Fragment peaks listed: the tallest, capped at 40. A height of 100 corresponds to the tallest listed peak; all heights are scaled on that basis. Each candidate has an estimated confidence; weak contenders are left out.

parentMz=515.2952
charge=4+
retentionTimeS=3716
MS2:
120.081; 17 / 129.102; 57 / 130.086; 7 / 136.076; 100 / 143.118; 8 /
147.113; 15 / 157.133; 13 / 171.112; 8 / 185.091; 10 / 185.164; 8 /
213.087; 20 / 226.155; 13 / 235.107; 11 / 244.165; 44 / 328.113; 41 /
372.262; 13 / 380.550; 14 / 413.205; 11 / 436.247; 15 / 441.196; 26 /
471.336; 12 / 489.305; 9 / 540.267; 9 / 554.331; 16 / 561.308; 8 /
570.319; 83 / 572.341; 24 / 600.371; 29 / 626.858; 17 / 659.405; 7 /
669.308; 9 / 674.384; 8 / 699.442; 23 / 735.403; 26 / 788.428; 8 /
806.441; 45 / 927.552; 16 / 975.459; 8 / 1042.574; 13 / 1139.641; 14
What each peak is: y1-H2O at 129.102 | y1-NH3 at 130.086 | immonium Y at 136.076 | int. IG-CO at 143.118 | y1 at 147.113 | int. IG at 171.112 | int. PD-CO at 185.091 | int. PD at 213.087 | y2-H2O at 226.155 | int. YA at 235.107 | y2 at 244.165 | int. PDD at 328.113 | y3 at 372.262 | y10 3+ at 380.550 | int. LPDD at 441.196 | y4 at 471.336 | int. PDDLV at 540.267 | b6-H2O at 554.331 | y10-H2O 2+ at 561.308 | y10 2+ at 570.319 | b6 at 572.341 | y5 at 600.371 | y11 2+ at 626.858 | int. PDDLVE at 669.308 | y6 at 699.442 | b7 at 735.403 | b8-H2O at 788.428 | b8 at 806.441 | y8 at 927.552 | y9 at 1042.574 | y10 at 1139.641
ID: KIGATTYALPDDLVEVKPK (very high)
Modifications: none; Monoisotopic mass: 2057.1409 Da; Matched intensity: 89%; Cleavages seen: 12 of 18; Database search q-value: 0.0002; Protein: Plastin-3 (PLS3, A0A2B4SPX6); Measured neutral mass: 2057.152 Da

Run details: The sample was sourced from Stylophora pistillata. The sample: material: whole body tissue; treatment: seawater pCO2 ~940 ppm; time: 62 days; medium: seawater at 28 C; method: Q Exactive HF, label-free. Cleaved with trypsin. Frag. method: HCD.